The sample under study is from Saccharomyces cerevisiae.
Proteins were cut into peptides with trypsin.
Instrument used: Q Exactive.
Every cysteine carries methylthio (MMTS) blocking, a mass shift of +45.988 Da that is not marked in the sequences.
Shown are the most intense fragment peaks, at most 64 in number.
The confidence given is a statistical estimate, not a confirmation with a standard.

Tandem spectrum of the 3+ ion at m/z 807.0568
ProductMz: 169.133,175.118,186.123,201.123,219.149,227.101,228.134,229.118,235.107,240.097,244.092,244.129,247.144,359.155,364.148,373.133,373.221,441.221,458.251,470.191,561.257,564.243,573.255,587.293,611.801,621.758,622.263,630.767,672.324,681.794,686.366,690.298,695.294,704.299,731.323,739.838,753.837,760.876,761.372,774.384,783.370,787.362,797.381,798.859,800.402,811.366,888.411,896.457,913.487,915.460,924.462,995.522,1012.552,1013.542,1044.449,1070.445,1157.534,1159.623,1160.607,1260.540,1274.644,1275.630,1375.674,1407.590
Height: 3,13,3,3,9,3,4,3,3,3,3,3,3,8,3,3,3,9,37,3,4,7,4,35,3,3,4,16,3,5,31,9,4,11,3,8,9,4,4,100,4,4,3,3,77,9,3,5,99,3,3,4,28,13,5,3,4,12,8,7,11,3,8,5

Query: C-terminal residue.
R = arginine.

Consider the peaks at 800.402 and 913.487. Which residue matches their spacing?
The distance between the peaks is 113.085, which fits the residue mass of leucine or isoleucine (L/I), 113.084.

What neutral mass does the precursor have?
The calculation (m/z − 1.00728) × 3 returns 2418.149 Da.

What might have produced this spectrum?
KDDQGKDQETDFVLNVEPWR (99%)

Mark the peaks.
- 175.118: y1
- 458.251: y3
- 587.293: y4
- 686.366: y5
- 800.402: y6
- 913.487: y7
- 1012.552: y8
- 1159.623: y9
- 1274.644: y10
- 1375.674: y11
- 244.129: b2
- 359.155: b3
- 672.324: b6
- 787.362: b7
- 1044.449: b9
- 573.255: b10++
- 1260.540: b11
- 630.767: b11++
- 1407.590: b12
- 704.299: b12++
- 753.837: b13++
- 441.221: y3-NH3
- 783.370: y6-NH3
- 896.457: y7-NH3
- 995.522: y8-NH3
- 227.101: b2-NH3
- 470.191: b4-NH3
- 235.107: b4-H2O++
- 564.243: b10-H2O++
- 621.758: b11-H2O++
- 622.263: b11-NH3++
- 695.294: b12-H2O++
- 186.123: internal GK
- 201.123: internal VE-CO
- 219.149: internal FV-CO
- 228.134: internal LN
- 229.118: internal VE
- 244.092: internal DQ
- 247.144: internal FV
- 364.148: internal TDF
- 373.133: internal DQE

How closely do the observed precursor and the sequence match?
m/z calculated: 807.0557. Resulting error: +1.4 ppm.

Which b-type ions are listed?
b2, b3, b6, b7, b9, b10, b11, b12 and b13.

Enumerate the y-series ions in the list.
y1, y3, y4, y5, y6, y7, y8, y9, y10 and y11.